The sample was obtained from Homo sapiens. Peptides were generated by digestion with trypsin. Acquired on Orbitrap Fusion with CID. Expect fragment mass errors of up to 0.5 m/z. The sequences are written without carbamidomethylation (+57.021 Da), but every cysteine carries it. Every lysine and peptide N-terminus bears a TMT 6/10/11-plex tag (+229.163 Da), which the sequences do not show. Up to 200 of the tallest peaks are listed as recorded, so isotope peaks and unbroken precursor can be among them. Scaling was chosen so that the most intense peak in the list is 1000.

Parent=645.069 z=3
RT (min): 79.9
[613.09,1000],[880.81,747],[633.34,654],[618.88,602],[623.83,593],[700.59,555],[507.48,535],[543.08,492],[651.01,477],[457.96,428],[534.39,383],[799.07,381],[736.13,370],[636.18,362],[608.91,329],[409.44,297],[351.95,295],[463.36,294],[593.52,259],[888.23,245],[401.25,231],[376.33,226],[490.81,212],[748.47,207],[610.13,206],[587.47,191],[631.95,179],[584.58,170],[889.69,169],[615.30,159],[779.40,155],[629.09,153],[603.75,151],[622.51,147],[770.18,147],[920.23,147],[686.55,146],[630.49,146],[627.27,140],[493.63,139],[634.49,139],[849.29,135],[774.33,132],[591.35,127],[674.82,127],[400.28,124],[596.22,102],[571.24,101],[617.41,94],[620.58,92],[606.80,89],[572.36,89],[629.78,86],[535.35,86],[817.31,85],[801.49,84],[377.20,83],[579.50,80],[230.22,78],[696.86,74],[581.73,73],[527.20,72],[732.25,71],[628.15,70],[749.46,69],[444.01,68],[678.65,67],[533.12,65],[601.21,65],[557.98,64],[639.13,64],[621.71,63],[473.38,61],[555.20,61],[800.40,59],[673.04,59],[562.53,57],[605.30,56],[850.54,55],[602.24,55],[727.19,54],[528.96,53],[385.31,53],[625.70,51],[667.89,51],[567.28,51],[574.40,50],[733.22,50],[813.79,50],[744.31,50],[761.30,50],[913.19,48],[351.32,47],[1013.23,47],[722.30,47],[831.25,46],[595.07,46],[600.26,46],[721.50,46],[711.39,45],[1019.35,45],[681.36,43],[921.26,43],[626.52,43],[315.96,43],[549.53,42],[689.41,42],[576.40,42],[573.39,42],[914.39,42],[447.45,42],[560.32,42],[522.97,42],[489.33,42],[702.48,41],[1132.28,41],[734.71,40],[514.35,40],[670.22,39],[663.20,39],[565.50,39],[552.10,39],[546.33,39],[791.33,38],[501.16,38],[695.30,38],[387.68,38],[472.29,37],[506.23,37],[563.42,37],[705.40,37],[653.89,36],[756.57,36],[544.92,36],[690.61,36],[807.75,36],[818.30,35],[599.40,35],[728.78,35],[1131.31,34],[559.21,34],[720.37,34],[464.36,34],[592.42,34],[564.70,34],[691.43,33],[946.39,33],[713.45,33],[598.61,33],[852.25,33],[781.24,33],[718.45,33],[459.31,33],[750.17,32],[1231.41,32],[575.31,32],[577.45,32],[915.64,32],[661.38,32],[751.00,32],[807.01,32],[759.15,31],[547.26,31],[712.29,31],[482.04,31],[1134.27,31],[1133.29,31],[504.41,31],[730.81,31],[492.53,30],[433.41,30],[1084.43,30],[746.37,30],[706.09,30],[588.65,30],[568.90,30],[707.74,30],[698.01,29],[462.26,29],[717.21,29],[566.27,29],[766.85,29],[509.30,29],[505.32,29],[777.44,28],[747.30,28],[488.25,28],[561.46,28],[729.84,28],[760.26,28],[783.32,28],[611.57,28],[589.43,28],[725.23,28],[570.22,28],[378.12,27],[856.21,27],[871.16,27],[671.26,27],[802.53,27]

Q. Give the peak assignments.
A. y1 +K = 376.33; y2 +S = 463.36; y3 +A = 534.39; y4 +V = 633.34; y5 +D = 748.47; b1 +K = 587.47; b2 +D = 702.48; b2++ = 351.95; b3 +V = 801.49; b3++ = 401.25; b4++ +L = 457.96; b5++ +V = 507.48; b6++ +A = 543.08; b7++ +T = 593.52; b8++ +D = 651.01; b9++ +V = 700.59; b10++ +A = 736.13; b11++ +S = 779.40; b7-H2O++ = 584.58; y1 iso1 = 377.20; y2 iso1 = 464.36; y3 iso1 = 535.35; b1 iso1 = 588.65; y4 iso1 = 634.49; y5 iso1 = 749.46; b3 iso1 = 802.53

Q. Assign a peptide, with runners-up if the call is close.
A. KDVLVATDVASK
Confidence: 0.99